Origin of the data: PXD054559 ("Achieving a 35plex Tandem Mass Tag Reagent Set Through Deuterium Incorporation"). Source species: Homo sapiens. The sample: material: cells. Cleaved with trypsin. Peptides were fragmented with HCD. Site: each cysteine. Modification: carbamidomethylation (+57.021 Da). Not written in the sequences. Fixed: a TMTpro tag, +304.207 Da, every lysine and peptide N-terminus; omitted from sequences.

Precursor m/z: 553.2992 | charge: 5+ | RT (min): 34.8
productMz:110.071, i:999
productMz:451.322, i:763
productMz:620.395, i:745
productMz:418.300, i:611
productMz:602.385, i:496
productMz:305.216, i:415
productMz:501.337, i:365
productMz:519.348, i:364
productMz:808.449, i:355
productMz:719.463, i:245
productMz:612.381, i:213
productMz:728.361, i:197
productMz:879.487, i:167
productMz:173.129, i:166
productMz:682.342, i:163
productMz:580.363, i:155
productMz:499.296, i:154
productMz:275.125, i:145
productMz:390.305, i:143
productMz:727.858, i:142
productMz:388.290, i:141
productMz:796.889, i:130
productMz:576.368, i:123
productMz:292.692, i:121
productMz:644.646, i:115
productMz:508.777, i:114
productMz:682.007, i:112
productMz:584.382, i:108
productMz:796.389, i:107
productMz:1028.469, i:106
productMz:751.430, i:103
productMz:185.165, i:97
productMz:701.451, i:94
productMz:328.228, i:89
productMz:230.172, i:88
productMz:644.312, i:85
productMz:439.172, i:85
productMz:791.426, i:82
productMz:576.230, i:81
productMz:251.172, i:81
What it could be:
- LTTVLTTHHHWDHAGGNEK (prob. 99%)
PTMs: only the fixed ones; Formula: C110[13C]14H190N32[15N]4O35; Mass error: +1.8 ppm; Intensity explained: 84%; Bond coverage: 13 of 18; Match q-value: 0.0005; Source protein: Hydroxyacylglutathione hydrolase, mitochondrial (HAGH, Q16775); Precursor neutral mass: 2761.460 Da
Peaks accounted for: 110.07: imm. H, 451.32: y1, 620.40: b3, 418.30: b1, 602.39: b3-H2O, 305.22: whole tag, 501.34: b2-H2O, 519.35: b2, 808.45: y5, 719.46: b4, 728.36: y10++ isotope, 879.49: y6, 682.34: y15+++ isotope, 580.36: y2, 275.13: int HH, 390.31: a1, 727.86: y10++, 796.89: y11++ isotope, 644.65: y14+++ isotope, 508.78: y7++, 682.01: y15+++, 796.39: y11++, 751.43: y4, 701.45: b4-H2O, 644.31: y14+++, 439.17: int HWD, 791.43: y5-NH3, 576.23: int HHWD